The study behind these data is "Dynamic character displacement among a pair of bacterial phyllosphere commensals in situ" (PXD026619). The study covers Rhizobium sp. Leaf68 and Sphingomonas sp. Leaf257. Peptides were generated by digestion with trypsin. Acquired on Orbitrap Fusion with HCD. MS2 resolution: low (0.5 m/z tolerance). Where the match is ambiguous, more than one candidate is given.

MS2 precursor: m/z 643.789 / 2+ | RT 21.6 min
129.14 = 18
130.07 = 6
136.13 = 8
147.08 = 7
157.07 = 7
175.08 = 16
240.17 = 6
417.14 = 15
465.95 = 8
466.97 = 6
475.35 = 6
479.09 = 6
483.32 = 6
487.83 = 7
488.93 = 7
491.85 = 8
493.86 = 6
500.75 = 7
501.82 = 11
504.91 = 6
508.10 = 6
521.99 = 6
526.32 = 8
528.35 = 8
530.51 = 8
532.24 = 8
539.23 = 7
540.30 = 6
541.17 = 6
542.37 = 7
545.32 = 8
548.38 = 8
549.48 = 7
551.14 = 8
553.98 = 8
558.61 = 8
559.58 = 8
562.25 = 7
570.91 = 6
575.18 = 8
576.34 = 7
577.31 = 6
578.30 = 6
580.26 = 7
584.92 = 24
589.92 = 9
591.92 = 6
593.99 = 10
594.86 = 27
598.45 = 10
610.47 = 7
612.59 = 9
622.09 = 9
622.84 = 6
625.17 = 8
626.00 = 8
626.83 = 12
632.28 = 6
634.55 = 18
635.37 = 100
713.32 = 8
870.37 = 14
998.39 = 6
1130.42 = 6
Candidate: RGGYC[Carbamidomethyl]FEQNR - secure
Modifications: carbamidomethylation on C5; Molecular formula: C53H79N19O17S; Intensity explained: 18%
Fragment assignments: 175.08 y1 +R | 1130.42 y9 | 593.99 b5 | 870.37 b7 +FE | 157.07 y1-H2O | 129.14 a1 | 713.32 a6 | 417.14 y3 or b4-NH3 | 634.55 precursor-H2O(2+) | 136.13 immonium Y